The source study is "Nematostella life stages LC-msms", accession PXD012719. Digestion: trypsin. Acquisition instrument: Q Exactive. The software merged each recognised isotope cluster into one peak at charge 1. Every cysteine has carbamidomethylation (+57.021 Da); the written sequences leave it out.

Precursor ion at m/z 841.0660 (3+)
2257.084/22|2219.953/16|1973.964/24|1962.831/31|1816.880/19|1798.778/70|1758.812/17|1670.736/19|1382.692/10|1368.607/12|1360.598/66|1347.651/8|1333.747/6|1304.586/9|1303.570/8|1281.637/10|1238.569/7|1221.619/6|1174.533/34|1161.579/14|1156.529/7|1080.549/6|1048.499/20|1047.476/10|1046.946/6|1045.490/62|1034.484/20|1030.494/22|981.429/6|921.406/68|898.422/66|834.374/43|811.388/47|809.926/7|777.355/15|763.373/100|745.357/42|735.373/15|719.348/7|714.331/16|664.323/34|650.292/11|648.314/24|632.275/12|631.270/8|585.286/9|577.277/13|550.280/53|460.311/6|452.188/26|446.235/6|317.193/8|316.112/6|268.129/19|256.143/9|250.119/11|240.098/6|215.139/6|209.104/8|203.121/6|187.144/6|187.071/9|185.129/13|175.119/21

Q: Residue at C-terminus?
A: R = arginine.

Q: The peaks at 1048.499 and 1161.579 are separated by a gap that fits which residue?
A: The observed gap, 113.080, agrees with the residue mass of leucine or isoleucine (L/I), 113.084.

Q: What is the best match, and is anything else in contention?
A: AHNEPTIPSTIGEEFSFNPFMR [0.99]

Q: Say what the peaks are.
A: 175.119 -> y1, 187.071 -> int GE, 187.144 -> int TI-28, 209.104 -> b2, 215.139 -> int TI, 316.112 -> int GEE, 452.188 -> b4, 550.280 -> y4, 585.286 -> int PSTIGE, 632.275 -> b6-18, 650.292 -> b6, 664.323 -> y5, 735.373 -> a7, 745.357 -> b7-18, 763.373 -> b7, 811.388 -> y6, 898.422 -> y7, 1030.494 -> b10-18, 1045.490 -> y8, 1048.499 -> b10, 1156.529 -> y9-18, 1161.579 -> b11, 1174.533 -> y9, 1303.570 -> y10, 1347.651 -> b13, 1360.598 -> y11, 1758.812 -> y15

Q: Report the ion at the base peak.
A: You are looking at b7 at m/z 763.373, which corresponds to the first 7 residues (AHNEPTI), charge 1+.